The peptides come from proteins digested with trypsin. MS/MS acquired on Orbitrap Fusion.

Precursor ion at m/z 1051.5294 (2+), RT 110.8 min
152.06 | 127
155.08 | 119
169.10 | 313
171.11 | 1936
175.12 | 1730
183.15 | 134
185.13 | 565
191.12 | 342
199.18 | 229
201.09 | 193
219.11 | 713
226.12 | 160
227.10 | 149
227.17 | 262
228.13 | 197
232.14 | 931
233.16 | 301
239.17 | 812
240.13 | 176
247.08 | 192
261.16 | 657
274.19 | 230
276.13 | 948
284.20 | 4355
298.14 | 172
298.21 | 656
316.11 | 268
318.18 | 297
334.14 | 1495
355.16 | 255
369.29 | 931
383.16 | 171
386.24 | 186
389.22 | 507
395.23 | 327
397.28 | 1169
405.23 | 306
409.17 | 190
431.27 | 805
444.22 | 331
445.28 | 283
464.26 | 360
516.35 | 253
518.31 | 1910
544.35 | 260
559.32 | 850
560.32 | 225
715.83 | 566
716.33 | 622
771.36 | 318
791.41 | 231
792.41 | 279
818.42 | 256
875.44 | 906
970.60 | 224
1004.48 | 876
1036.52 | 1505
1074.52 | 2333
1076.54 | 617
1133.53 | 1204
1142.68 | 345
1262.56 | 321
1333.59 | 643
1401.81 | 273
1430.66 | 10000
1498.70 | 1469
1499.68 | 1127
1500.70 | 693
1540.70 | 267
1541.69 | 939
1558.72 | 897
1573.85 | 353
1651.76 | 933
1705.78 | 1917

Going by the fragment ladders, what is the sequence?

The 2+ precursor ion, m/z 1051.5294, has neutral mass 2101.044 Da.

We read the y series from the C-terminus, starting from water plus a proton (19.018):
y1 175.12: +156.10 = R
y2 274.19: +99.07 = V
y3 405.23: +131.04 = M
y4 518.31: +113.08 = L/I
y(n) 818.42: +300.11 = a gap (could be H + Y, or N + W, in either order)
y(n) 875.44: +57.02 = G
y(n) 1004.48: +129.04 = E
y(n) 1133.53: +129.05 = E
y(n) 1262.56: +129.03 = E
y(n) 1333.59: +71.03 = A
y(n) 1430.66: +97.07 = P
y(n) 1558.72: +128.06 = Q
y(n) 1705.78: +147.06 = F
Going from the last y ion to the whole peptide (MH+): 396.27 = a gap that this step does not resolve

With a proton (1.007) as the starting point, the b ladder from the N-terminus reads:
b2 171.11: +170.10 = a gap (could be A + V, or G + L/I, in either order)
b3 284.20: +113.09 = L/I
b4 397.28: +113.08 = L/I
b5 544.35: +147.07 = F

These steps get as far as [170.10 Da]LLFQPAEEEG[300.11 Da]LMVR, leaving the gaps open. Leu and Ile weigh the same, so both are written L.

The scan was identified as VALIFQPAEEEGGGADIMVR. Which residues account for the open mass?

Gap 170.10 -> VA (170.106)
Gap 300.11 -> GGAD (300.107)
Peptide mass: 2101.051 Da (calculated).

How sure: high, 99%
Assignments:
m/z 175.12: y1 +R
m/z 274.19: y2 +V
m/z 405.23: y3 +M
m/z 518.31: y4 +I
m/z 818.42: y8
m/z 875.44: y9 +G
m/z 1004.48: y10 +E
m/z 1133.53: y11 +E
m/z 1262.56: y12 +E
m/z 1333.59: y13 +A
m/z 1430.66: y14 +P
m/z 715.83: y14^2+
m/z 1558.72: y15 +Q
m/z 1705.78: y16 +F
m/z 171.11: b2 +VA
m/z 284.20: b3 +L
m/z 397.28: b4 +I
m/z 544.35: b5 +F
m/z 1540.70: y15-H2O
m/z 1541.69: y15-NH3
m/z 369.29: a4
m/z 516.35: a5
m/z 169.10: int PA
m/z 185.13: int AL
m/z 199.18: int LI-CO
m/z 201.09: int AE
m/z 226.12: int QP
m/z 227.17: int LI
m/z 233.16: int IF-CO
m/z 261.16: int IF
m/z 276.13: int FQ
m/z 298.14: int PAE
m/z 298.21: int ALI
m/z 316.11: int EEG
m/z 389.22: int IFQ
m/z 445.28: int ALIF
m/z 716.33: y14^2+ 13C